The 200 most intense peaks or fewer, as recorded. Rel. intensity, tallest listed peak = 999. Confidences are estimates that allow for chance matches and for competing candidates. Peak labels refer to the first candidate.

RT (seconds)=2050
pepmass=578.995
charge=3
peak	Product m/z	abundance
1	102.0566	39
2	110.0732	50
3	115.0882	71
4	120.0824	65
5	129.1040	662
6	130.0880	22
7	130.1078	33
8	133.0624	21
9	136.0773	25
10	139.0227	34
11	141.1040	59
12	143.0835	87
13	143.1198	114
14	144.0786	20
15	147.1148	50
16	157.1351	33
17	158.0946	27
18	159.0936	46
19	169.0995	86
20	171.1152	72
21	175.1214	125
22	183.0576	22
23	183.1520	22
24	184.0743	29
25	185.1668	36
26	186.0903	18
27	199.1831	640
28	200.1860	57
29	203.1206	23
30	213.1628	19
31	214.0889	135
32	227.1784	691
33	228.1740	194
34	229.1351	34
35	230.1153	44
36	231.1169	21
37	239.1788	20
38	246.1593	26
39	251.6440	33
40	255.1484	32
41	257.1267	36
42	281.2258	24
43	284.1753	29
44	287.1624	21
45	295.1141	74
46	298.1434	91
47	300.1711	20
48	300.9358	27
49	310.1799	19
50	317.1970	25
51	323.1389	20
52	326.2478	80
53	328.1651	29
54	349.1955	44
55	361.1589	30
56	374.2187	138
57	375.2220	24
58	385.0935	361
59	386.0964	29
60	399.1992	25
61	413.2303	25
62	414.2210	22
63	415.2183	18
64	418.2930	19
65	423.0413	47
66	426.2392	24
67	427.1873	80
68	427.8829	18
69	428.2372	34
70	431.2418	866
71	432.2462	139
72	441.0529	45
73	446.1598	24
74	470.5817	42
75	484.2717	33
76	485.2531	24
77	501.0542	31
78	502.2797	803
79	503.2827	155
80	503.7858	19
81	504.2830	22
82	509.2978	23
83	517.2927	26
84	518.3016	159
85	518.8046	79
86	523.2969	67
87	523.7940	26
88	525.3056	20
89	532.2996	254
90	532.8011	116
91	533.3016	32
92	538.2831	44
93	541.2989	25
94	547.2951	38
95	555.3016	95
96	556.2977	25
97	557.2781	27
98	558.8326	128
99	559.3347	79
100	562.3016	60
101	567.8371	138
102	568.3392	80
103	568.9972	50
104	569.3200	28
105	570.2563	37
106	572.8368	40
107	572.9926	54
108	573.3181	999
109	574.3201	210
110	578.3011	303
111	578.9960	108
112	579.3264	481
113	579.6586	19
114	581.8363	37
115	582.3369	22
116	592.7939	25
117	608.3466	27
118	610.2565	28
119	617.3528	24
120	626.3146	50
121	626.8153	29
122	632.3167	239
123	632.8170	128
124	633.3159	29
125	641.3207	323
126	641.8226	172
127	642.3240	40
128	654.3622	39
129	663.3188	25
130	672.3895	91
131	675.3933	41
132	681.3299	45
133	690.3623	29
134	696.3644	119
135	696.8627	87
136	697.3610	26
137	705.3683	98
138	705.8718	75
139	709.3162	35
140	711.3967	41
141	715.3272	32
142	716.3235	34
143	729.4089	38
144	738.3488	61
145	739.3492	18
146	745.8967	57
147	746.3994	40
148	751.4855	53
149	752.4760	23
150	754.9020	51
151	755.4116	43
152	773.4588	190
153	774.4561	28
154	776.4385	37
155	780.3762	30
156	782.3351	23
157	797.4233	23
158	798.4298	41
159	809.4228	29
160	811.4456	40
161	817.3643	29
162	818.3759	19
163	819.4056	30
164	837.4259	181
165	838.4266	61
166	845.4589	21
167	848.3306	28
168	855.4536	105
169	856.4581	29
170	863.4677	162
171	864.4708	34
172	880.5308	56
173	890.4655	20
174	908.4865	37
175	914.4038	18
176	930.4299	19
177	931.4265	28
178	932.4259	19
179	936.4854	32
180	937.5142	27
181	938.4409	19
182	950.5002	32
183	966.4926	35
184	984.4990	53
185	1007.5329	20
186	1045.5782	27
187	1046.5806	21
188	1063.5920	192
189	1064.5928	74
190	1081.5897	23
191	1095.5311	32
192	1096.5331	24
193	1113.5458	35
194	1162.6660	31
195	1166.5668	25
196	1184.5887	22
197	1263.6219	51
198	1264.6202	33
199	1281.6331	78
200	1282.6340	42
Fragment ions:
175.1214 y_1+
246.1593 y_2+
317.1970 y_3+
374.2187 y_4+
431.2418 y_5+
502.2797 y_6+
251.6440 y_6++
573.3181 y_7+
287.1624 y_7++
672.3895 y_8+
729.4089 y_9+
798.4298 y_10+
855.4536 y_11+
984.4990 y_12+
1113.5458 y_13+
557.2781 y_13++
1184.5887 y_14+
592.7939 y_14++
1281.6331 y_15+
641.3207 y_15++
705.3683 y_16++
470.5817 y_16+++
754.9020 y_17++
811.4456 y_18++
541.2989 y_18+++
227.1784 b_2+
326.2478 b_3+
751.4855 b_7+
880.5308 b_8+
1063.5920 b_11+
532.2996 b_11++
1162.6660 b_12+
581.8363 b_12++
617.3528 b_13++
158.0946 y_1-NH3+
229.1351 y_2-NH3+
300.1711 y_3-NH3+
485.2531 y_6-NH3+
966.4926 y_12-H2O+
1095.5311 y_13-H2O+
1166.5668 y_14-H2O+
1263.6219 y_15-H2O+
632.3167 y_15-H2O++
696.3644 y_16-H2O++
745.8967 y_17-H2O++
1045.5782 b_11-H2O+
523.2969 b_11-H2O++
608.3466 b_13-H2O++
199.1831 a_2+
572.9926 precursor-H2O+++
578.9960 precursor+++
115.0882 internal-AA-CO
141.1040 internal-PA-CO
143.0835 internal-AA
143.1198 internal-VA-CO
169.0995 internal-PA
171.1152 internal-VA
184.0743 internal-GS[Dehydrated]G
185.1668 internal-LV-CO
186.0903 internal-AGG
213.1628 internal-LV
228.1740 internal-VK
257.1267 internal-AAGG
298.1434 internal-PAE
426.2392 internal-KPAE
427.1873 internal-PAEE
102.0566 immonium E
200.1860 a_2+ isotope
375.2220 y_4+ isotope
432.2462 y_5+ isotope
503.2827 y_6+ isotope
504.2830 y_6+ 2nd isotope
523.7940 b_11-H2O++ isotope
532.8011 b_11++ isotope
533.3016 b_11++ 2nd isotope
574.3201 y_7+ isotope
582.3369 b_12++ isotope
632.8170 y_15-H2O++ isotope
633.3159 y_15-H2O++ 2nd isotope
641.8226 y_15++ isotope
642.3240 y_15++ 2nd isotope
696.8627 y_16-H2O++ isotope
697.3610 y_16-H2O++ 2nd isotope
705.8718 y_16++ isotope
746.3994 y_17-H2O++ isotope
856.4581 y_11+ isotope
1046.5806 b_11-H2O+ isotope
1064.5928 b_11+ isotope
1096.5331 y_13-H2O+ isotope
1264.6202 y_15-H2O+ isotope
1282.6340 y_15+ isotope
Proposed peptides:
* ILVKPAEEGS[Dehydrated]GVAAGGAAR (high, 90%)
Mods: dehydration on S10; Calculated mass: 1733.9424 Da; Intensity explained: 61%; Bonds covered: 18 of 18; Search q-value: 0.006; Protein match: Small ribosomal subunit protein uS5 (rpsE, A0AB35FZU4); Protein positions: 96-114

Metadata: Conditions of this sample: material: bacterial cells; medium: meat simulation medium; time: exponential growth phase. Digested with trypsin. Instrument and fragmentation method: Q Exactive HF-X, HCD.